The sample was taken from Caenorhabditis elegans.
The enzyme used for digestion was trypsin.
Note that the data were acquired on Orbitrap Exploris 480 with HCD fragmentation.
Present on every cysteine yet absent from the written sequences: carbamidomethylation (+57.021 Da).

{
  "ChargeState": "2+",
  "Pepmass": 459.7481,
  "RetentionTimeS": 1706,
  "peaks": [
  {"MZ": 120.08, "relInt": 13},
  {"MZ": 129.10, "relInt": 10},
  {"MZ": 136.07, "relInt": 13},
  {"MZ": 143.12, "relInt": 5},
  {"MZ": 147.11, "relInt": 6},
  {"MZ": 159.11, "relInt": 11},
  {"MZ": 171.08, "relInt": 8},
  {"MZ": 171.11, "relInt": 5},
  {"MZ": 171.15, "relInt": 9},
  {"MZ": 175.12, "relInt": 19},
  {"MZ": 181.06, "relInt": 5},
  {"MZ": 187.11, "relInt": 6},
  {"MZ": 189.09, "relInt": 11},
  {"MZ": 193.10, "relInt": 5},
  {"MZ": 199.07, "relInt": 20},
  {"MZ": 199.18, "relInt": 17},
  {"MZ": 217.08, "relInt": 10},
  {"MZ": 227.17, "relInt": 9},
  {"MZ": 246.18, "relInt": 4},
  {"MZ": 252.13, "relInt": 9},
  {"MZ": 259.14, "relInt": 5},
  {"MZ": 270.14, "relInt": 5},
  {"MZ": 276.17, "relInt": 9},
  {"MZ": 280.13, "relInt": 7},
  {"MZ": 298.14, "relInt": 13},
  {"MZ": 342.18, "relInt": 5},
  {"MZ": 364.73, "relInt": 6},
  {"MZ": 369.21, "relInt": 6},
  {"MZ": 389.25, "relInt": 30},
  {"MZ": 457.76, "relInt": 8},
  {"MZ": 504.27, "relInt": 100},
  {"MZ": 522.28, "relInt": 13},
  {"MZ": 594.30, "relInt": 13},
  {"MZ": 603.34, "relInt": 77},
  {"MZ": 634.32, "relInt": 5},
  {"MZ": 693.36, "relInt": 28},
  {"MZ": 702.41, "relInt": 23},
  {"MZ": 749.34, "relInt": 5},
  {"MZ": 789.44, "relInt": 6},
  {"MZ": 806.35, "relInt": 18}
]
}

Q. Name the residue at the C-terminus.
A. R (arginine).

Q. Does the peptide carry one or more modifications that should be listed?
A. None.

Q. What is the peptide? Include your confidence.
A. ESVVDLTR
Probability: 99%

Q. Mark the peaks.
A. 175.12 [y1]; 276.17 [y2]; 389.25 [y3]; 504.27 [y4]; 603.34 [y5]; 702.41 [y6]; 789.44 [y7]; 217.08 [b2]; 259.14 [y2-NH3]; 199.07 [b2-H2O]; 298.14 [b3-H2O]; 189.09 [a2]; 159.11 [SV-CO internal]; 187.11 [SV internal]

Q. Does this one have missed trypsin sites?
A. No missed sites.